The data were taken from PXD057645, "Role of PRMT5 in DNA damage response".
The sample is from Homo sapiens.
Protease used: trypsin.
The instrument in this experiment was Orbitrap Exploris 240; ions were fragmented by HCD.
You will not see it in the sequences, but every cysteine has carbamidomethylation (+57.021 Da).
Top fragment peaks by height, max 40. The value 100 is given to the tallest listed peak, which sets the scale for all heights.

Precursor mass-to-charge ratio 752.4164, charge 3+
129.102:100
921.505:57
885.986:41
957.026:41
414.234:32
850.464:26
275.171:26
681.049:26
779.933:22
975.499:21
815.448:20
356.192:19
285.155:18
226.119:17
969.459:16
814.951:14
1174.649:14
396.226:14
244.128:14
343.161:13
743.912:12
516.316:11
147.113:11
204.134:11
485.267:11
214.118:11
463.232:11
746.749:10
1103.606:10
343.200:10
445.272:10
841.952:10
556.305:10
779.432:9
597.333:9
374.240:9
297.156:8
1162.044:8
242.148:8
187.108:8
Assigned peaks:
  147.113 y1
  204.134 y2
  275.171 y3
  374.240 y4
  445.272 y5
  516.316 y6
  975.499 y10
  1103.606 y11
  1174.649 y12
  743.912 y15²⁺
  779.432 y16²⁺
  814.951 y17²⁺
  850.464 y18²⁺
  885.986 y19²⁺
  921.505 y20²⁺
  957.026 y21²⁺
  681.049 y22³⁺
  343.200 b3
  414.234 b4
  485.267 b5
  556.305 b6
  129.102 y1-H2O
  841.952 y18-NH3²⁺
  396.226 b4-H2O
  187.108 a2
  746.749 precursor-NH3³⁺
  214.118 internal AAA
  242.148 internal LQ
  244.128 internal DK
  285.155 internal AAAA
  815.448 y17²⁺+i
Best match: VDKAAAAAAALQAKSDEKAAVAGK
Confidence: 99%
Backbone bonds with an ion: 17 of 23
Species: Homo sapiens
Stretches of unproven order: V1-D2, A10-Q12, S15-K18